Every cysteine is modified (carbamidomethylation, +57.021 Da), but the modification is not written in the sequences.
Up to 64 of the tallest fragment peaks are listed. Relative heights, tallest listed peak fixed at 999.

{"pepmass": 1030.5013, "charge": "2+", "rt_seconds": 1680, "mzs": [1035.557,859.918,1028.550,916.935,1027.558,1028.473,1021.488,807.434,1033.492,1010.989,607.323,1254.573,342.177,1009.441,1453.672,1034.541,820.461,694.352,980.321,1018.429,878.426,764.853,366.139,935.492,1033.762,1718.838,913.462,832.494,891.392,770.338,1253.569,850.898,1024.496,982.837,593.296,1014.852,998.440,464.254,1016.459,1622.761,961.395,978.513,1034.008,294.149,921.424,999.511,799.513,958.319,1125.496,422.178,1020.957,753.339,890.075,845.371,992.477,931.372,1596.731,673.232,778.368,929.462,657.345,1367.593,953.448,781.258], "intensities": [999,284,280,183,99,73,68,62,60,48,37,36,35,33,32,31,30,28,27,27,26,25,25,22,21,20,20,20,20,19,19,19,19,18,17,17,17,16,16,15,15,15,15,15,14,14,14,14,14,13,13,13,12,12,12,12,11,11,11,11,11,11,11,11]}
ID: VQNPPASIQTSENTEAVM(ox)K
Estimated probability: 99%
Monoisotopic mass: 2058.9892 Da; Mass error: -0.6 ppm; Bonds covered: 9 of 18; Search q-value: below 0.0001; Measured neutral mass: 2058.988 Da
Fragment assignments:
mz,ion
859.918,y16++
916.935,y17++
1021.488,parent-H2O++
807.434,b8+
607.323,b6+
342.177,b3+
1453.672,y13+
694.352,b7+
935.492,b9+
1718.838,y16+
1253.569,y11+
850.898,y16-H2O++
593.296,y5+
464.254,y4+
294.149,y2+
1125.496,y10+
1596.731,b15+

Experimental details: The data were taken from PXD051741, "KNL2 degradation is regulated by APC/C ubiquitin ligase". The sample was obtained from Arabidopsis thaliana. The sample: extract: IgG bead affinity purification, in-gel tryptic digest. The digesting enzyme was trypsin. Measured on maXis.